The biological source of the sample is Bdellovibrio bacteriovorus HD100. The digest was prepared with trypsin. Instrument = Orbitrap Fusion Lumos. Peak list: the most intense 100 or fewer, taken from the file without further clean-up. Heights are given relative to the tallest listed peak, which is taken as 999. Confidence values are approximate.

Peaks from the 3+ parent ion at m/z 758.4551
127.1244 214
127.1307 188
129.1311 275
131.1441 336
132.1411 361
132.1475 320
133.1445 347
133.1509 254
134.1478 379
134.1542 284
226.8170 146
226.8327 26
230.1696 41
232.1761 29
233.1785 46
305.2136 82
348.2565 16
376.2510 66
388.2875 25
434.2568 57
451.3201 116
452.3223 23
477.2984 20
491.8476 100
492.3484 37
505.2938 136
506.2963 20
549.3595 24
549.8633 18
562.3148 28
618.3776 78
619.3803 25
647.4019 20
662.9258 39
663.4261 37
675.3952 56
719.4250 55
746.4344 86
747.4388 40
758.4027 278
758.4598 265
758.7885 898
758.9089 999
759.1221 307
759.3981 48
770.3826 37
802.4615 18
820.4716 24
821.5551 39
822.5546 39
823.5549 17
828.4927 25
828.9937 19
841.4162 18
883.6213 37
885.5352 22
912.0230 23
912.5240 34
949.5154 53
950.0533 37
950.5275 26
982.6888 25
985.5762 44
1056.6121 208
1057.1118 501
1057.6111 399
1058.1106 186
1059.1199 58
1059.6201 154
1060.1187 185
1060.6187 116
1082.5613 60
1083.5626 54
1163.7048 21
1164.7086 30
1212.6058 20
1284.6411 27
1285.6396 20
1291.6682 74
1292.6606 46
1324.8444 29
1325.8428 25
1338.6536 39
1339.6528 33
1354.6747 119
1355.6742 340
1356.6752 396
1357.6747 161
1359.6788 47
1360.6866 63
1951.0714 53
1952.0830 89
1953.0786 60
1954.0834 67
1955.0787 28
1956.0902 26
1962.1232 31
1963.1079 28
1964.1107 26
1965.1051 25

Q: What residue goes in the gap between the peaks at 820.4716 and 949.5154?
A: With a residue mass of 129.0426, glutamate (E) matches the gap of 129.0438.

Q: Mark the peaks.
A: 127.1244 reporter; 127.1307 reporter; 129.1311 reporter; 131.1441 reporter; 132.1411 reporter; 132.1475 reporter; 133.1445 reporter; 133.1509 reporter; 134.1478 reporter; 134.1542 reporter; 305.2136 cleaved tag; 348.2565 a1; 376.2510 b1; 451.3201 y1; 452.3223 y1 13C; 477.2984 a2; 491.8476 y3++; 492.3484 y3++ 13C; 505.2938 b2; 506.2963 b2 13C; 549.3595 y4++; 549.8633 y4++ 13C; 618.3776 b3; 619.3803 b3 13C; 647.4019 internal-DVK[TMTpro]; 662.9258 y7++; 663.4261 y7++ 13C; 719.4250 b4; 758.4598 precursor+++; 802.4615 b5-H2O; 820.4716 b5; 828.4927 y10++; 828.9937 y10++ 13C; 883.6213 y2; 912.0230 b12++; 912.5240 b12++ 13C; 949.5154 b6; 982.6888 y3; 1291.6682 b10; 1292.6606 b10 13C; 1324.8444 y7; 1325.8428 y7 13C

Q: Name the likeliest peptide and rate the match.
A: [TMTpro]-AELTTEGGLDVK[TMTpro]K[TMTpro] (near certain, 99%)